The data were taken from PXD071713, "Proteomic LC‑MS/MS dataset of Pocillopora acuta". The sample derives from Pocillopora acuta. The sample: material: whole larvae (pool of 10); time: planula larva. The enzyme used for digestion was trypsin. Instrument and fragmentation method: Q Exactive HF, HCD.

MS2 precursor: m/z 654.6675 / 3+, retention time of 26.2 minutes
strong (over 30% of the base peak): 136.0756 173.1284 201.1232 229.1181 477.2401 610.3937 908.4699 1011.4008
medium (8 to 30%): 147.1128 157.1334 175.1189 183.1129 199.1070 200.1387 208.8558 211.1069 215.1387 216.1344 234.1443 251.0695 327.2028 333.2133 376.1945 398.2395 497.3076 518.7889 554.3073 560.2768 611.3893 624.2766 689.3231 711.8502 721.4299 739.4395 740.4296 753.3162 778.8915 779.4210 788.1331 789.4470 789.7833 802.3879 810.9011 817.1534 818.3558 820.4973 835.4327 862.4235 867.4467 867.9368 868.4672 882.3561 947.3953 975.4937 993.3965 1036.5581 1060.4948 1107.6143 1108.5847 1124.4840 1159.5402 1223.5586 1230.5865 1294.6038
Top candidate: EVLPTKAVIEEEM(+15.99)TNSR
Confidence: very strong, 99%
Chemical formula: C82H140N22O31S
Calculated monoisotopic mass: 1960.9776 Da
Error: +1.6 ppm
Cleavages seen: 13 of 16
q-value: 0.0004
Observed mass: 1960.981 Da
Residues the ladder does not order: E1-V2, P4-T5, N15-S16
Labelled peaks:
y1 175.1189
internal-PT 199.1070
internal-KA 200.1387
a2 201.1232
b2-H2O 211.1069
b2 229.1181
internal-PTK 327.2028
y3 376.1945
internal-PTKA 398.2395
y4 477.2401
internal-PTKAV 497.3076
y5-CH4SO 560.2768
internal-PTKAVI 610.3937
y5 624.2766
y6-CH4SO 689.3231
y12^2+ 711.8502
b7-H2O 721.4299
b7 739.4395
y6 753.3162
y14-NH3^2+ 802.3879
y14^2+ 810.9011
b8-H2O 820.4973
y15^2+ 867.4467
y7 882.3561
y16-NH3^2+ 908.4699
y8-H2O 993.3965
y8 1011.4008
y9-CH4SO 1060.4948
y9 1124.4840
y10 1223.5586
y11 1294.6038